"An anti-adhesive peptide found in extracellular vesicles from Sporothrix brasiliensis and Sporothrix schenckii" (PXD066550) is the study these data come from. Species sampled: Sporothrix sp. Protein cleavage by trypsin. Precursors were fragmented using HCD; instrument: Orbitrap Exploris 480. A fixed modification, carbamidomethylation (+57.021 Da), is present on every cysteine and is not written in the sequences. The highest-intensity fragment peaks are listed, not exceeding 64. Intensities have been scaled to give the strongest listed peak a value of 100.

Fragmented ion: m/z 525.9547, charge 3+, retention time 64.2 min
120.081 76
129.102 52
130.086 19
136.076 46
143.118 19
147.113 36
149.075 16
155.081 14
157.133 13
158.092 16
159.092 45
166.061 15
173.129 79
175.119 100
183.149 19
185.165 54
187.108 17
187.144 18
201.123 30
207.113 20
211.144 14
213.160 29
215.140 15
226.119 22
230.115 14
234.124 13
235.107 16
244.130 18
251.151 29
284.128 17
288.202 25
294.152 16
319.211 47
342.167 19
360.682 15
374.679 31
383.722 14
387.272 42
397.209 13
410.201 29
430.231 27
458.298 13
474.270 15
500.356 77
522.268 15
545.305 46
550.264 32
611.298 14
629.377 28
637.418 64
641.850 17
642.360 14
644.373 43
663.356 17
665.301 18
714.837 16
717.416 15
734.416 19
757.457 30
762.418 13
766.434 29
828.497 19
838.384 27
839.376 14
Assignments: 129.10 is a1, 136.08 is imm. Y, 158.09 is y1-NH3, 175.12 is y1, 294.15 is b2, 374.68 is b6++, 410.20 is b7++, 474.27 is y4, 545.31 is y5, 611.30 is b5, 641.85 is y12++, 644.37 is y6, 757.46 is y7, 828.50 is y8
Top hit: [Carbamyl]-LHPYGHALVAGIER [0.30]
Precursor neutral mass: 1574.842 Da